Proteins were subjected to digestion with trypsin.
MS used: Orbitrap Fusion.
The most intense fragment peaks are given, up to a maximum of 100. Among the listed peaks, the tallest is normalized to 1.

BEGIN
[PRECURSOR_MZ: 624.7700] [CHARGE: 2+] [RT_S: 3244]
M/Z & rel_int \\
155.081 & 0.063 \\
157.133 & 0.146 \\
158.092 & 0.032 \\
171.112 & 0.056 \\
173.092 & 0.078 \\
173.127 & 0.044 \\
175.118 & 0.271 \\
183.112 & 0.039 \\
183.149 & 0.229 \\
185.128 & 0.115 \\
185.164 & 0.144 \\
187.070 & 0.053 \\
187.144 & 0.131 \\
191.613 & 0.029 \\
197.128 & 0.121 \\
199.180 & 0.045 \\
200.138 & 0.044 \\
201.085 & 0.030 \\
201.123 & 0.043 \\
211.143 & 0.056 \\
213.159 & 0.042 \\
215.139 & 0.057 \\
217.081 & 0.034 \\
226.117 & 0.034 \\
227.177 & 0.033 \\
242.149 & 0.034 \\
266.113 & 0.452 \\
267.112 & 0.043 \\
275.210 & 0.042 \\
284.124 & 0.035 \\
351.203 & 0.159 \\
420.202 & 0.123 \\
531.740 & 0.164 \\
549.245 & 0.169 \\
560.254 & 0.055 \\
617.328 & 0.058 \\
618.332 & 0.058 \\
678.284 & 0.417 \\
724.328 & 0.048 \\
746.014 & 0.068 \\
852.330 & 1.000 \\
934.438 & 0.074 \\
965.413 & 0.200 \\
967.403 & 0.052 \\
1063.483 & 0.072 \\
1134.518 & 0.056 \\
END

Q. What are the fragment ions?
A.
175.118 y1+ +R
420.202 y3+ +NM
549.245 y4+ +E
678.284 y5+ +E
852.330 y6+ +C[+71.0371]
965.413 y7+ +L
531.740 y8++ +P
560.254 y9++ +G
187.070 b2+ +EG
284.124 b3+ +P
158.092 y1-NH3+
266.113 b3-H2O+
155.081 internal GP
183.149 internal PL-CO
211.143 internal PL

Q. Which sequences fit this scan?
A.
1) EGPLC[+71.0371]EENMR (prob. 90%)

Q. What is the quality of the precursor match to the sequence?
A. The calculated m/z is 624.7710, so the error is -1.6 ppm.

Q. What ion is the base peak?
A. Assignment for m/z 852.330: y6+, i.e. the last 6 residues (CEENMR), charge 1+.

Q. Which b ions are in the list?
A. b2 and b3.

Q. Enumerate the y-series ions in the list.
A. y1, y3, y4, y5, y6, y7, y8 and y9.